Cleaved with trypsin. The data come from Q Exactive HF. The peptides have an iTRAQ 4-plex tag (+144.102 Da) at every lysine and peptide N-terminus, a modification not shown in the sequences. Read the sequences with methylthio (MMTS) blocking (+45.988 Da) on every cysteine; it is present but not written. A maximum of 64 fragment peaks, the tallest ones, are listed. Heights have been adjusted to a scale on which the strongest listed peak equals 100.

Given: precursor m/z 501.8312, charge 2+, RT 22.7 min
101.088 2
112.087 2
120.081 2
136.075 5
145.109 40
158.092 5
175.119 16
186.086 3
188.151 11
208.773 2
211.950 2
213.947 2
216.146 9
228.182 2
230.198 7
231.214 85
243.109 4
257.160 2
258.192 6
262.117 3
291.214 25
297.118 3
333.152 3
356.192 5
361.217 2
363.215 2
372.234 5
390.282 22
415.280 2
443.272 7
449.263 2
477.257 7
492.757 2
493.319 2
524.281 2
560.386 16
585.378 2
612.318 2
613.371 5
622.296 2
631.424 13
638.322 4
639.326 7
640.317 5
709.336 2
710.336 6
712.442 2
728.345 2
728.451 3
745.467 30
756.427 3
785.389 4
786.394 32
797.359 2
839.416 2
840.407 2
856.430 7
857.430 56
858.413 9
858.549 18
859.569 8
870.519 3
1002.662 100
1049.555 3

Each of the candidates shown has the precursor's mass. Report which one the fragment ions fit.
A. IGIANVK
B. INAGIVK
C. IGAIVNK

Answer: B (INAGIVK). The b and y ions that match come to 6 for A, 10 for B and 4 for C.

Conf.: very likely, 95%
Fragment annotation: 291.214 y1, 390.282 y2, 560.386 y4, 631.424 y5, 745.467 y6, 258.192 b1, 372.234 b2, 443.272 b3, 613.371 b5, 712.442 b6, 230.198 a1, 415.280 a3, 585.378 a5, 493.319 prec-NH3^2, 243.109 int(NAG), 356.192 int(NAGI), 145.109 intact tag